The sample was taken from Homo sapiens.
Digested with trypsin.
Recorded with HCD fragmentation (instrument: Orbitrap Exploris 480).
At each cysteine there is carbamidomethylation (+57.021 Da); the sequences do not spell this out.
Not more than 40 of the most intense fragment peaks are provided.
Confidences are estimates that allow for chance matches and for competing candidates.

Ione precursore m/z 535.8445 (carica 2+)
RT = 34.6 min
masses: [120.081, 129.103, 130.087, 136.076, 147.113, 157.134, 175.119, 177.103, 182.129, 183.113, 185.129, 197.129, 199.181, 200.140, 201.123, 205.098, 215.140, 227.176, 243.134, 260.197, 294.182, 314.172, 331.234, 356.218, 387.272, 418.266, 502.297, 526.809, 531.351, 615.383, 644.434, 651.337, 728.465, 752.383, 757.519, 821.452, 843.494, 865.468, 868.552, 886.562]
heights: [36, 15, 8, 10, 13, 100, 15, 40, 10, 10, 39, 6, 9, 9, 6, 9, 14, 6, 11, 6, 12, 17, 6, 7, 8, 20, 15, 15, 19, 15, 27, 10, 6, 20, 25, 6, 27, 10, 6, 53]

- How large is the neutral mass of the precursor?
  The m/z less the proton mass (1.00728), all multiplied by 2, is 1069.674 Da.

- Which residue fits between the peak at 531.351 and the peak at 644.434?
  The match is leucine or isoleucine (L/I): gap 113.083, residue mass 113.084.

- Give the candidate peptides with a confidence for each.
  1) AIEIIISALK: 99%

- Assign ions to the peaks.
  129.103 y1-H2O
130.087 y1-NH3
147.113 y1
157.134 a2
183.113 int IS-H2O
185.129 b2
199.181 int II-CO
201.123 int IS
215.140 int IE-CO
227.176 int II
243.134 int IE
260.197 y2
314.172 b3
331.234 y3
356.218 int IEI
418.266 y4
531.351 y5
644.434 y6
757.519 y7
868.552 y8-H2O
886.562 y8

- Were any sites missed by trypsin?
  No site was missed.

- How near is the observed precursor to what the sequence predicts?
  The computed m/z is 535.8446; the error is therefore -0.2 ppm.

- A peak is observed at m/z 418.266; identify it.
  The annotation at m/z 418.266 is y4, which stands for the last 4 residues (SALK), charge 1+.

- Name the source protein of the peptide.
  Kinesin-like protein KIF14 (KIF14, Q15058), residues 1513 to 1522.